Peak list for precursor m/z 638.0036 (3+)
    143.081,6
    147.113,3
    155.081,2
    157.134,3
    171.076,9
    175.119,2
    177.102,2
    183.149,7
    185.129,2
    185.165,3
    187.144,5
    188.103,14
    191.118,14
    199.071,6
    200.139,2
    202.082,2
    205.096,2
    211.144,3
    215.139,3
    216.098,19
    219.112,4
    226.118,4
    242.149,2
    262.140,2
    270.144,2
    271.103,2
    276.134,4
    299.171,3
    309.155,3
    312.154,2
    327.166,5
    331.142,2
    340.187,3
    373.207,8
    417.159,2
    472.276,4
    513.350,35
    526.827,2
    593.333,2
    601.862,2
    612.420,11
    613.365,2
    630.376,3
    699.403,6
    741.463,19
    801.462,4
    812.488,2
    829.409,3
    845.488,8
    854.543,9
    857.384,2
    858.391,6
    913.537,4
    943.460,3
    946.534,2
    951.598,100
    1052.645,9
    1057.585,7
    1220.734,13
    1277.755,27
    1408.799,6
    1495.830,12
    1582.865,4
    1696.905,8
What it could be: {"NTNSSMGPATPLEVPLRK": "confident, 99%"}
Modifications: none
Molecular formula: C81H138N24O27S
Species: Mus musculus
Residues whose order the peaks leave open: N1-T2, P8-A9, P15-R17
Marked peaks: y1 = 147.11; y4 = 513.35; y5 = 612.42; y6 = 741.46; y7 = 854.54; y8 = 951.60; y9 = 1052.65; y9^2 = 526.83; y11 = 1220.73; y12 = 1277.76; y13 = 1408.80; y14 = 1495.83; y15 = 1582.87; y16 = 1696.91; b2 = 216.10; y3-NH3^2 = 200.14; y11-H2O^2 = 601.86; y12-H2O^2 = 630.38; b2-NH3 = 199.07; a2 = 188.10; GP internal = 155.08; PL-CO internal = 183.15; NS internal = 202.08; PL internal = 211.14; GPA internal = 226.12; PAT internal = 270.14; GPAT internal = 327.17; PLE internal = 340.19

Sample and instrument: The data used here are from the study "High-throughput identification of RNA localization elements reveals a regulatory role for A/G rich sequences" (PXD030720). Origin (species): Mus musculus. Sample details: material: RNA pull-down eluate from differentiated neuronal cell lysate; extract: desthiobiotinylated RNA affinity purification. The digesting enzyme was trypsin. Instrument for these spectra: Q Exactive HF. The peak lists were processed by MaxQuant, which moves fragments of known charge to their 1+ m/z.